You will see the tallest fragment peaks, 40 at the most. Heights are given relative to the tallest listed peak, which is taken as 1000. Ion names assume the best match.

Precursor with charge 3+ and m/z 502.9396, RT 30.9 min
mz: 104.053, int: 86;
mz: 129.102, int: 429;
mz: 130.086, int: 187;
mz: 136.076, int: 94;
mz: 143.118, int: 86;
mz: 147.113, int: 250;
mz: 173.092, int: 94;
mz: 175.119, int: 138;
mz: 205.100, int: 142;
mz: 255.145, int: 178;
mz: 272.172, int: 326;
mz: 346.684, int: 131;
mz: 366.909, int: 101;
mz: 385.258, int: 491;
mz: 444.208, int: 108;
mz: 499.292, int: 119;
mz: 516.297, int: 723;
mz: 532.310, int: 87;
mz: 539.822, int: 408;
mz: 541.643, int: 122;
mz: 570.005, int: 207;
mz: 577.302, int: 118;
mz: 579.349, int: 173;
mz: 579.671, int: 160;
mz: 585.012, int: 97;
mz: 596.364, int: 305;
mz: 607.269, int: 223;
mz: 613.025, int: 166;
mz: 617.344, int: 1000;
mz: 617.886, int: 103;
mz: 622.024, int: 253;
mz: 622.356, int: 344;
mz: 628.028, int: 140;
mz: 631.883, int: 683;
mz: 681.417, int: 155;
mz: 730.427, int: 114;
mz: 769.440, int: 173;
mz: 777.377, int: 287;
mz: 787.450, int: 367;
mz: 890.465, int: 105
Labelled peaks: [(175.119, "y(1)"), (272.172, "y(2)"), (385.258, "y(3)"), (516.297, "y(4)"), (617.344, "y(5)"), (730.427, "y(6)"), (787.450, "y(7)"), (444.208, "b(4)"), (607.269, "b(5)"), (777.377, "b(7)"), (890.465, "b(8)"), (255.145, "y(2)-NH3"), (769.440, "y(7)-H2O"), (173.092, "a(2)"), (104.053, "imm(M)"), (136.076, "imm(Y)")]
Peptide: AEKDYIGLTMLPR - almost certain
Modified residues: none | Formula: C67H111N17O20S | Mass error: +3.8 ppm | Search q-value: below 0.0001 | Protein: Small ribosomal subunit protein uS14 (rpsN, B2UP25) | Protein's organism: Akkermansia muciniphila | Observed mass: 1505.797 Da | Order taken from the database: A1-D4

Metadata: Material from Akkermansia muciniphila ATCC BAA-835 was analysed. Sample conditions: strain: MucT (ATCC BAA-835); material: cells; medium: basal medium; treatment: vehicle control; time: 21 h. For digestion, trypsin was used. Acquisition details: instrument Orbitrap Exploris 480, fragmentation HCD.